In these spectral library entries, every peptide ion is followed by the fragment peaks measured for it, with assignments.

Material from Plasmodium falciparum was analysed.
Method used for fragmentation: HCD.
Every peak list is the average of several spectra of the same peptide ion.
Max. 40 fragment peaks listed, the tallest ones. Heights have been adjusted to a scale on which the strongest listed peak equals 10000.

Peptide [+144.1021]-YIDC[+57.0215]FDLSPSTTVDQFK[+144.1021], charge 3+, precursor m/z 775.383
  110.072 / 902
  129.103 / 1270
  136.076 / 2854 <immonium Y>
  145.108 / 2253 <tag ion>
  157.098 / 2069 <internal-SP-CO>
  167.082 / 1389 <internal-SP-H2O>
  185.093 / 3169 <internal-SP>
  201.124 / 1522 <internal-LS>
  244.094 / 1142 <internal-DQ>
  250.120 / 882
  263.104 / 1273 <internal-FD>
  268.130 / 1718
  279.135 / 3445
  291.216 / 7803 <y1>
  308.174 / 2952 <b1>
  340.164 / 1260
  351.168 / 1160
  369.178 / 1273
  421.259 / 2026 <b2>
  438.285 / 5156 <y2>
  536.287 / 6201 <b3>
  548.334 / 1194 <y3-H2O>
  549.318 / 3723 <y3-NH3>
  566.345 / 3303 <y3>
  605.307 / 2062
  668.323 / 1115 <a4>
  681.372 / 5786 <y4>
  692.352 / 1943
  696.318 / 3899 <b4>
  780.442 / 2546 <y5>
  843.387 / 1135 <b5>
  881.490 / 2065 <y6>
  958.414 / 10000 <b6>
  982.539 / 1506 <y7>
  1069.572 / 1429 <y8>
  1071.493 / 1355 <b7>
  1140.519 / 1229 <b8-H2O>
  1158.530 / 1014 <b8>
  1166.623 / 2268 <y9>
  1271.624 / 939
Posterior probability: 0.99

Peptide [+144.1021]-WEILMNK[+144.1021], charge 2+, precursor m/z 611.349
  110.071 / 1194
  136.076 / 1394
  145.108 / 2742 <tag ion>
  163.120 / 1186
  228.182 / 1306
  291.215 / 7915 <y1>
  316.210 / 1654
  378.247 / 10000
  388.267 / 1718
  402.247 / 1420
  404.298 / 963
  405.257 / 2079 <y2>
  429.295 / 2451
  460.232 / 1197 <b2>
  493.273 / 2686
  515.296 / 2451
  516.298 / 3328
  531.289 / 1396
  536.298 / 2588 <y3>
  542.380 / 1688
  573.316 / 1648 <b3>
  586.333 / 3203
  587.335 / 6191
  622.315 / 1130
  644.374 / 1862
  649.383 / 2239 <y4>
  657.371 / 2107
  658.372 / 4622
  659.374 / 4832
  701.433 / 1537
  736.362 / 1301
  744.437 / 5044
  775.412 / 2639
  786.413 / 1486
  787.415 / 4573
  788.417 / 8091
  857.525 / 1171
  901.496 / 1088
  902.504 / 1277
  986.566 / 1393
Posterior probability: 0.99

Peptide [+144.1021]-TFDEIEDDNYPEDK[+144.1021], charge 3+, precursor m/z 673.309
  102.055 / 2460 <immonium E>
  110.072 / 2871
  129.103 / 2399
  133.061 / 1392
  136.076 / 8994 <immonium Y>
  145.108 / 2700 <tag ion>
  147.113 / 1146
  152.057 / 1013
  175.119 / 1113
  184.072 / 995
  200.141 / 913
  201.124 / 1148
  202.083 / 844 <internal-DN-CO>
  212.067 / 1504
  216.099 / 848
  226.083 / 968
  228.135 / 1257
  228.183 / 1356
  229.094 / 1685
  230.078 / 1892 <internal-DN>
  244.094 / 933
  258.194 / 967
  259.152 / 883
  291.216 / 10000 <y1>
  316.674 / 2272 <y4^2>
  405.260 / 1893
  406.242 / 1726 <y2>
  508.254 / 2396 <b3>
  517.275 / 1116 <y3-H2O>
  535.286 / 1383 <y3>
  609.352 / 1064
  629.814 / 1617
  632.340 / 5962 <y4>
  637.298 / 4263 <b4>
  640.366 / 1003
  743.872 / 924
  750.385 / 1635 <b5>
  879.424 / 818 <b6>
  1110.483 / 827
  1223.528 / 822 <b9>
Posterior probability: 0.99

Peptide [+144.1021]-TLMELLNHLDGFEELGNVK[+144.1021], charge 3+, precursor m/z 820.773
  110.071 / 6538 <immonium H>
  127.086 / 1079
  136.076 / 2159
  145.108 / 2078 <tag ion>
  175.119 / 1089
  183.149 / 1188
  215.139 / 1438
  218.161 / 1443 <a1>
  246.157 / 1509 <b1>
  291.215 / 9434 <y1>
  348.167 / 997
  359.241 / 1910 <b2>
  390.283 / 4387 <y2>
  462.287 / 1071 <a3>
  490.281 / 2218 <b3>
  504.327 / 2091 <y3>
  526.290 / 1372
  526.799 / 1064
  534.803 / 1978
  548.801 / 4539 <b8^2>
  561.348 / 8301 <y4>
  591.334 / 1196 <a4>
  605.343 / 1328 <b9^2>
  619.324 / 10000 <b4>
  654.346 / 1043 <b10-NH3^2>
  662.856 / 3420 <b10^2>
  674.432 / 4358 <y5>
  691.367 / 1611 <b11^2>
  732.408 / 7847 <b5>
  750.903 / 1088
  751.399 / 1383 <y12^2>
  803.477 / 2343 <y6>
  815.100 / 2091 <parent-NH3^3>
  829.424 / 1100 <b13^2>
  845.493 / 4077 <b6>
  893.943 / 1124 <b14^2>
  932.517 / 1785 <y7>
  959.535 / 4426 <b7>
  1136.607 / 1309 <y9>
  1251.634 / 1764 <y10>
Posterior probability: 0.99